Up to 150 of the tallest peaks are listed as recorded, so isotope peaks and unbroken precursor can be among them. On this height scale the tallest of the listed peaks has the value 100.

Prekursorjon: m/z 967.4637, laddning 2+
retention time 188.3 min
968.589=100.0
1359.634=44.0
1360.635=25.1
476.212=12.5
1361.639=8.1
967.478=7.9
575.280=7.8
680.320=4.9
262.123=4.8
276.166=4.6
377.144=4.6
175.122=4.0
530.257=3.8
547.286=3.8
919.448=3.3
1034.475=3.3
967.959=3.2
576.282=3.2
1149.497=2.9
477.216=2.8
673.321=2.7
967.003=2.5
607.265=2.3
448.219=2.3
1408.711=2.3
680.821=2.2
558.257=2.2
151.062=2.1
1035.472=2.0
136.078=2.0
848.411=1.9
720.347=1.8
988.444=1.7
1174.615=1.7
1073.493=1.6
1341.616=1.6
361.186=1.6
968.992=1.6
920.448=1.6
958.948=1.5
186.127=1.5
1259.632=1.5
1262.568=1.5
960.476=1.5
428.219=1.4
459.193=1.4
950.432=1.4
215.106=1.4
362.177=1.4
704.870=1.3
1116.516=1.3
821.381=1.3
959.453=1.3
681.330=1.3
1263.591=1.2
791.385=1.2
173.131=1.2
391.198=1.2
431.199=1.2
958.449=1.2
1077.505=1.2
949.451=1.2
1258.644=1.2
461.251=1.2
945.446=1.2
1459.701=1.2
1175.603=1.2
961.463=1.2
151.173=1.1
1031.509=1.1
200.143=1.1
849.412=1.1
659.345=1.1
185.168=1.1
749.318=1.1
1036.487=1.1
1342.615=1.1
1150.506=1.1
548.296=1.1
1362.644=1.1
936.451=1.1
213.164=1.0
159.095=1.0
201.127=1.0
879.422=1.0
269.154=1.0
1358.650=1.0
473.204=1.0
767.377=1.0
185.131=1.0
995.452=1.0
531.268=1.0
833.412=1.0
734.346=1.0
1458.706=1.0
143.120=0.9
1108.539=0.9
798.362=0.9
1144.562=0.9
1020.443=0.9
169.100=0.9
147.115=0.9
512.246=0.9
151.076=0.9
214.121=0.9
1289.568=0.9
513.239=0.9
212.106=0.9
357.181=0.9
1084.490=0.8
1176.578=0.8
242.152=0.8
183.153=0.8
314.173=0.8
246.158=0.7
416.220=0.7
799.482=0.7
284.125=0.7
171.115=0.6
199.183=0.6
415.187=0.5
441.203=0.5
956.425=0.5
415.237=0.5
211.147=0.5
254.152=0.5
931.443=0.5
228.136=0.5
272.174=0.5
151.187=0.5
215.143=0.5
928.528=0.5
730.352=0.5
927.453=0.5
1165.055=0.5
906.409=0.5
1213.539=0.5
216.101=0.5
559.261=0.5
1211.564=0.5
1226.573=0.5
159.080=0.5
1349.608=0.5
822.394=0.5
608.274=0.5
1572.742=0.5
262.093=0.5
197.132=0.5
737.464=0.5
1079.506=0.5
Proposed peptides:
#1 VDFNVPLN[+0.9840]DAGAITDDTR: near certain
Chemical formula: C82H128N22O32
Calculated monoisotopic mass: 1932.9065 Da
Mass error: +3.3 ppm
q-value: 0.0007
Precursor neutral mass: 1932.913 Da
Order not shown by the fragments: V1-D2, T14-D15
Fragment matches:
m/z 175.122: y1
m/z 215.106: b2
m/z 276.166: y2
m/z 361.186: FNV internal
m/z 362.177: b3
m/z 377.144: DFN internal
m/z 391.198: y3
m/z 448.219: a4
m/z 459.193: b4-NH3
m/z 476.212: b4
m/z 477.216: b4+i
m/z 547.286: a5
m/z 558.257: b5-NH3
m/z 559.261: b5-NH3+i
m/z 575.280: b5
m/z 576.282: b5+i
m/z 607.265: y5
m/z 680.320: y13^2
m/z 680.821: y13^2+i
m/z 720.347: y6
m/z 791.385: y7
m/z 848.411: y8
m/z 849.412: y8+i
m/z 919.448: y9
m/z 920.448: y9+i
m/z 958.449: prec-H2O^2
m/z 958.948: prec-NH3^2
m/z 959.453: prec-NH3^2+i
m/z 1034.475: y10
m/z 1035.472: y10+i
m/z 1149.497: y11
m/z 1150.506: y11+i
m/z 1262.568: y12
m/z 1341.616: y13-H2O
m/z 1342.615: y13-H2O+i
m/z 1359.634: y13
m/z 1360.635: y13+i
m/z 1361.639: y13+2i
m/z 1362.644: y13+3i
m/z 1458.706: y14
m/z 1459.701: y14+i
m/z 1572.742: y15

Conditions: Sample conditions: organism: Synechococcus; treatment: cyanophage infection. Enzymatic digestion was performed using trypsin. Acquired on Q Exactive with HCD.